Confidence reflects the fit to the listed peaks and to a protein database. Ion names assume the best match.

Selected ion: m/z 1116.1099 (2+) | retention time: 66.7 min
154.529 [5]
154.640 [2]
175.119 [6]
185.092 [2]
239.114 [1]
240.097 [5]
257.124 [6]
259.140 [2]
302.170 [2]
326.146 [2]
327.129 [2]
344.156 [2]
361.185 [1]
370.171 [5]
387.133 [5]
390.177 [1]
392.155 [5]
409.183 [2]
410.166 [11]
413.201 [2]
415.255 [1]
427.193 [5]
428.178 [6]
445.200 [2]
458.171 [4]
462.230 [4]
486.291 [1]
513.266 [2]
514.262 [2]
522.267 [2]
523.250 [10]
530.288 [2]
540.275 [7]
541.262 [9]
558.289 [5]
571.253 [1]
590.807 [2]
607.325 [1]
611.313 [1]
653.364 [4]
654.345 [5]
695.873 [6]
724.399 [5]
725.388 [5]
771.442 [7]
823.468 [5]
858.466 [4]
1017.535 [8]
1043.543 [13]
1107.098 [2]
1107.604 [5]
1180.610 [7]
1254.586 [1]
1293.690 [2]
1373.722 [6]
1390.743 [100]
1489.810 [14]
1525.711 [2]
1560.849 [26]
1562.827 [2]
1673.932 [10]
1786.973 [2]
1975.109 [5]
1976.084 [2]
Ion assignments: 175.119 = y1, 185.092 = int. SP, 239.114 = b2-H2O, 240.097 = b2-NH3, 257.124 = b2, 302.170 = int. STL, 326.146 = b3-H2O, 327.129 = b3-NH3, 344.156 = b3, 361.185 = y3, 370.171 = int. GQSP, 415.255 = int. STLI, 427.193 = b4-H2O, 428.178 = b4-NH3, 445.200 = b4, 462.230 = y4, 513.266 = y10-H2O^2+, 540.275 = b5-H2O, 541.262 = b5-NH3, 558.289 = b5, 590.807 = y11^2+, 653.364 = b6-H2O, 654.345 = b6-NH3, 695.873 = y13^2+, 724.399 = b7-H2O, 725.388 = b7-NH3, 771.442 = y7, 823.468 = b8-H2O, 858.466 = y8, 1043.543 = y10, 1107.098 = prec-H2O^2+, 1107.604 = prec-NH3^2+, 1180.610 = y11, 1293.690 = y12, 1373.722 = y13-NH3, 1390.743 = y13, 1489.810 = y14, 1560.849 = y15, 1673.932 = y16, 1975.109 = y19
Possible identities:
1. QQSTLIAVPLHGQSPLVTGER	0.99
Modified residues: none
Elemental formula: C97H163N29O31
Calculated mass: 2230.2070 Da
Mass error: -0.8 ppm
Matched intensity: 80%
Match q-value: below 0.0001
Protein match: Histone deacetylase 5 (HDAC5, Q9UQL6)
Location: 456-476
Organism: Homo sapiens
Neutral mass: 2230.205 Da
Order not shown by the fragments: G12-Q13, P15-V17, G19-E20

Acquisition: Organism: Homo sapiens. Sample details: strain: VM-CUB-1; material: cultured cells; genotype: HDAC5 overexpression (lentiviral); health: urothelial carcinoma; medium: DMEM GlutaMAX with 10% fetal calf serum. Digestion enzyme: trypsin. Instrument: Q Exactive; fragmentation: HCD.